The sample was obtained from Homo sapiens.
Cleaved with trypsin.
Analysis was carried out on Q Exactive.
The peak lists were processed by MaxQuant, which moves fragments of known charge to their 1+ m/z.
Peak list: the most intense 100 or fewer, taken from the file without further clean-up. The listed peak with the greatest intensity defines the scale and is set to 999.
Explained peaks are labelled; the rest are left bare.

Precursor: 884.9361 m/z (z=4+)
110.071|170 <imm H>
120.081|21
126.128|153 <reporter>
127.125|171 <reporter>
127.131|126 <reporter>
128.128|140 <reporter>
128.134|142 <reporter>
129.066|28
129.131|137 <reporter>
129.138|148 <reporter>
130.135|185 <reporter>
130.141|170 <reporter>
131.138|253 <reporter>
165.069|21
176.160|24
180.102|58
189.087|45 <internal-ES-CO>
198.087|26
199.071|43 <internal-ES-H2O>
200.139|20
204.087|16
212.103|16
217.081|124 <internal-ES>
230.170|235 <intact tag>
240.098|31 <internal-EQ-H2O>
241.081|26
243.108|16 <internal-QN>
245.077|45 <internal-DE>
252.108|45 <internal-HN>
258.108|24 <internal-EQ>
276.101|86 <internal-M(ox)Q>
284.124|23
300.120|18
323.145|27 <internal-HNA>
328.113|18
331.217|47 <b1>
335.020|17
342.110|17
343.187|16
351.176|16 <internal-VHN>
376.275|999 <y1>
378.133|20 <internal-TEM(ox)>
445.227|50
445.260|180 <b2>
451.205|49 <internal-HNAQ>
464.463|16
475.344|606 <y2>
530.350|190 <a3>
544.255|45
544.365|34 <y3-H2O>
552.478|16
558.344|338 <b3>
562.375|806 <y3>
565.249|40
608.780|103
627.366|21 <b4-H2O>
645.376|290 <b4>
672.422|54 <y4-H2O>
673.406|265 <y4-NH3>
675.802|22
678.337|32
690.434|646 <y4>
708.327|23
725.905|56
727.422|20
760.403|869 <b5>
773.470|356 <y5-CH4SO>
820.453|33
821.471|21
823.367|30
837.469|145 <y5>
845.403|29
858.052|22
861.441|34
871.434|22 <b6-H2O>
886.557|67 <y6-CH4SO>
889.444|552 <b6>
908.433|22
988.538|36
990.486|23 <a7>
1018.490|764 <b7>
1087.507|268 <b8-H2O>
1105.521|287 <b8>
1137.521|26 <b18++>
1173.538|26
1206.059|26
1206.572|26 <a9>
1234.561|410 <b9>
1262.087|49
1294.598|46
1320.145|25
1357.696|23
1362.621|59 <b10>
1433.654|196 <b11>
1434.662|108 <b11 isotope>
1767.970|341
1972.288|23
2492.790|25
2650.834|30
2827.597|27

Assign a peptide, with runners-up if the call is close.
(tmt)-TNISDEESEQATEM(ox)LVHNAQNLM(ox)QSVK(tmt)
Chance of being right: 0.99

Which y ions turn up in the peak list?
y1, y2, y3, y4 and y5.

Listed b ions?
b1, b2, b3, b4, b5, b6, b7, b8, b9, b10, b11 and b18.

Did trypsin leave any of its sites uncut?
None were missed.